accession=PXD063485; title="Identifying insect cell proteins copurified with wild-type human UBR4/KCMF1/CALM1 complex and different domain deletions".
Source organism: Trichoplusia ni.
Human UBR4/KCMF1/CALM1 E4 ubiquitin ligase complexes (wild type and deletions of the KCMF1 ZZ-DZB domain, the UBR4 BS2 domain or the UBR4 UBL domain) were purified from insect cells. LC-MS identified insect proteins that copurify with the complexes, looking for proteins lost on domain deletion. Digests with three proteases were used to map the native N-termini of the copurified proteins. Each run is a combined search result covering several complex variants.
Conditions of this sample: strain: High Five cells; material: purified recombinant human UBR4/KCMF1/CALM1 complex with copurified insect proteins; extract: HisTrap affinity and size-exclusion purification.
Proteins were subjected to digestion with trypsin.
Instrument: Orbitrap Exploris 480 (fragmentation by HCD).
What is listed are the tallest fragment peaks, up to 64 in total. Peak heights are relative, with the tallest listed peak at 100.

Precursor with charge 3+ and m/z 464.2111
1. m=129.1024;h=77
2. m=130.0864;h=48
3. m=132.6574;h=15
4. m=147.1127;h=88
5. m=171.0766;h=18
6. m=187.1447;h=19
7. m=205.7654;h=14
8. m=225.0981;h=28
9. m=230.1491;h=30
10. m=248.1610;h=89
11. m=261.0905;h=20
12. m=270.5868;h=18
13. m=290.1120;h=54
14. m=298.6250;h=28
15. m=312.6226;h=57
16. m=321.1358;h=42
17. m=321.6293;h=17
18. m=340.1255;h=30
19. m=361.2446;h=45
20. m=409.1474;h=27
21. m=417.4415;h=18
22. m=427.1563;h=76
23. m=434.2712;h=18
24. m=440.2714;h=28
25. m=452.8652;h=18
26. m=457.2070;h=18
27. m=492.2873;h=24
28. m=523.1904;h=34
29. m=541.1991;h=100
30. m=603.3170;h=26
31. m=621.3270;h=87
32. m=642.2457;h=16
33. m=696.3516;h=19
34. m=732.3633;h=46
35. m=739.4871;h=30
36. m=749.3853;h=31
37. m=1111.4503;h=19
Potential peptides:
1. HSDSNTQEMLTK (confidence 90%)
Mods: none | Chemical formula: C55H91N17O23S | Error: -5.7 ppm | Explained intensity: 73% | Protein: SWI/SNF complex subunit SMARCC2 (LOC113499562, A0A7E5W5W6) | Position in protein: 390-401 | Protein's organism: Trichoplusia ni | Residues the ladder does not order: H1-S2
Identified fragments:
1. m=129.1024;h=77 <y1-18>
2. m=130.0864;h=48 <y1-17>
3. m=132.6574;h=15 <?>
4. m=147.1127;h=88 <y1>
5. m=171.0766;h=18 <?>
6. m=187.1447;h=19 <?>
7. m=205.7654;h=14 <?>
8. m=225.0981;h=28 <b2>
9. m=230.1491;h=30 <y2-18>
10. m=248.1610;h=89 <y2>
11. m=261.0905;h=20 <internal EM>
12. m=270.5868;h=18 <?>
13. m=290.1120;h=54 <?>
14. m=298.6250;h=28 <?>
15. m=312.6226;h=57 <b6-18^2>
16. m=321.1358;h=42 <?>
17. m=321.6293;h=17 <b6^2>
18. m=340.1255;h=30 <b3>
19. m=361.2446;h=45 <y3>
20. m=409.1474;h=27 <b4-18>
21. m=417.4415;h=18 <?>
22. m=427.1563;h=76 <b4>
23. m=434.2712;h=18 <?>
24. m=440.2714;h=28 <?>
25. m=452.8652;h=18 <?>
26. m=457.2070;h=18 <?>
27. m=492.2873;h=24 <y4>
28. m=523.1904;h=34 <b5-18>
29. m=541.1991;h=100 <b5>
30. m=603.3170;h=26 <y5-18>
31. m=621.3270;h=87 <y5>
32. m=642.2457;h=16 <b6>
33. m=696.3516;h=19 <?>
34. m=732.3633;h=46 <y6-17>
35. m=739.4871;h=30 <?>
36. m=749.3853;h=31 <y6>
37. m=1111.4503;h=19 <?>